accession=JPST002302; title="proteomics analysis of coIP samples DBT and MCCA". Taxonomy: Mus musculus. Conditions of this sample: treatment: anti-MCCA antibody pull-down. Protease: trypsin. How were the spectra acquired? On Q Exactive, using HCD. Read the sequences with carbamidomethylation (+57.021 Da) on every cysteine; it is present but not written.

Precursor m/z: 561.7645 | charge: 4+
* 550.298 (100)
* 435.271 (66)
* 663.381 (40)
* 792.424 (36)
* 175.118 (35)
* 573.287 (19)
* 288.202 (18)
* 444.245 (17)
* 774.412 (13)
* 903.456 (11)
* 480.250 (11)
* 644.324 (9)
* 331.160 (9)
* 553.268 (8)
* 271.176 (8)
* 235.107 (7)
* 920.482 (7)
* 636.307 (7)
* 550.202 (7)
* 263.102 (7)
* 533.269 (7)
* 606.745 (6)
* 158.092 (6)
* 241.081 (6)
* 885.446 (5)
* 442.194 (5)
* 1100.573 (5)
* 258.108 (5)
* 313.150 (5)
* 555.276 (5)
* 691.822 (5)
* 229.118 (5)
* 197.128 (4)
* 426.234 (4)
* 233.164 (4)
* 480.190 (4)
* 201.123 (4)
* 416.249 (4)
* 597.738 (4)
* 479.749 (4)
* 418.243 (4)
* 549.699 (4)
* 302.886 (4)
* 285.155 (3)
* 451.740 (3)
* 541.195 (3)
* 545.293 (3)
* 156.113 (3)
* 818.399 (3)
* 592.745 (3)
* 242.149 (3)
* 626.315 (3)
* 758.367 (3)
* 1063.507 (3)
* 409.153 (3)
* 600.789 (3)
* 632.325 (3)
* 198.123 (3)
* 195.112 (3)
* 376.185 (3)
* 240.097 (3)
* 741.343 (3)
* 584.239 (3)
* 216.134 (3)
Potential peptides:
* KSDLEANSEALIQEIDFLR, carrying an iron(III) ion in place of three protons (+52.911 Da) at an undetermined site (0.90)
Measured neutral mass: 2243.029 Da
Ion assignments:
m/z 550.298: y4
m/z 435.271: y3
m/z 663.381: y5
m/z 792.424: y6
m/z 175.118: y1
m/z 573.287: b5
m/z 288.202: y2
m/z 444.245: b4
m/z 774.412: y6-H2O
m/z 903.456: y7-NH3
m/z 644.324: b6
m/z 331.160: b3
m/z 271.176: y2-NH3
m/z 235.107: int(DF-CO)
m/z 920.482: y7
m/z 263.102: int(DF)
m/z 533.269: y4-NH3
m/z 158.092: y1-NH3
m/z 258.108: int(QE)
m/z 313.150: b3-H2O
m/z 555.276: b5-H2O
m/z 229.118: int(DL)
m/z 426.234: b4-H2O
m/z 201.123: int(DL-CO)
m/z 416.249: a4
m/z 418.243: y3-NH3
m/z 549.699: b10++
m/z 451.740: y7-H2O++
m/z 545.293: a5
m/z 242.149: int(IQ)
m/z 626.315: b6-H2O
m/z 758.367: b7
m/z 198.123: b2-H2O
m/z 376.185: int(IDF)
m/z 240.097: int(QE-H2O)
m/z 741.343: b7-NH3
m/z 216.134: b2